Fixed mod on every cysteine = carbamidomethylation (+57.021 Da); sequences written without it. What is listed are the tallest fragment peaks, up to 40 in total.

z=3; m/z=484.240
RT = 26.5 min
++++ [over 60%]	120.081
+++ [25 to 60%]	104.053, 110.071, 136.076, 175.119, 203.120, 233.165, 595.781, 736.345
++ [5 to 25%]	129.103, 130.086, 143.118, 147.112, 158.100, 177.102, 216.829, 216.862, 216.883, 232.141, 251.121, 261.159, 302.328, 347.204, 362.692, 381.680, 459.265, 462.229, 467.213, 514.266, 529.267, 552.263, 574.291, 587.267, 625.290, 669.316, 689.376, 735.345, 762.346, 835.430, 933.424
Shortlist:
  IFSGIGNHYDATR 99%
Mods: none
Formula: C64H95N19O20
Neutral mass: 1449.698 Da
Fragment assignments:
120.08 → imm F
110.07 → imm H
233.17 → a(2)
595.78 → y(11)(2+)
136.08 → imm Y
175.12 → y(1)
933.42 → y(8)
625.29 → y(5)
347.20 → y(3)
552.26 → y(10)(2+)
669.32 → y(12)(2+)
467.21 → y(8)(2+)
587.27 → y(11)-17(2+)
462.23 → y(4)
381.68 → y(6)(2+)
762.35 → y(6)
261.16 → b(2)

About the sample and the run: Sample source (organism): Giardia duodenalis assemblage B. The sample: strain: WBC6; material: trophozoites; genotype: wild type (untransfected); medium: modified TYI-S-33. Enzymatic digestion was performed using trypsin. Instrument: Q Exactive HF; fragmentation: HCD.